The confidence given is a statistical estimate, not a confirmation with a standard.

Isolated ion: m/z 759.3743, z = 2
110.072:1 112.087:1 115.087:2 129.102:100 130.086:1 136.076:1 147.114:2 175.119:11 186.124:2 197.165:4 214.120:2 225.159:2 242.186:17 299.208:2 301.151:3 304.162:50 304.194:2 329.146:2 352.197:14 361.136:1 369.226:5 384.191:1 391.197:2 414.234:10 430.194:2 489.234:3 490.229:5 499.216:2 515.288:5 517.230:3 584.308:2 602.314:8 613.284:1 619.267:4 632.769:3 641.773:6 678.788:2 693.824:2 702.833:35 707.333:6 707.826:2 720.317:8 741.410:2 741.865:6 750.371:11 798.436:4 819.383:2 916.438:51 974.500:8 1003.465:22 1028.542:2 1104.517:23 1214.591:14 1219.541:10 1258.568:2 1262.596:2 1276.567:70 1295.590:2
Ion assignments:
175.119	y1
304.162	y2
490.229	y4
619.267	y5
720.317	y6
819.383	y7
916.438	y8
1003.465	y9
1104.517	y10
1219.541	y11
1276.567	y12
702.833	y13 2+
242.186	b2
299.208	b3
414.234	b4
602.314	b6
798.436	b8
1214.591	b12
693.824	y13-H2O 2+
225.159	b2-NH3
584.308	b6-H2O
750.371	precursor-H2O 2+
186.124	int(KG)
301.151	int(KGD)
361.136	int(GDTS)
613.284	int(PVTEAD)
112.087	Imm-R-NH3
Peptide candidates:
#1 LKGDTSPVTEADER [confident]
Modified residues: none; Molecular formula: C62H104N18O26; Monoisotopic mass: 1516.7369 Da; Explained intensity: 66%; Source protein: 3'(2'),5'-bisphosphate nucleotidase CysQ (cysQ, A0ABX6EHP0); Position in protein: 47-60; Precursor neutral mass: 1516.734 Da

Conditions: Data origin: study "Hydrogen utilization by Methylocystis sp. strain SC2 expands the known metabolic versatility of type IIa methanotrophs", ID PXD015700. The sample derives from Methylocystis hydrogenophila. Sample details: strain: SC2; material: cells. Cleaved with trypsin. MS/MS acquired on Q Exactive.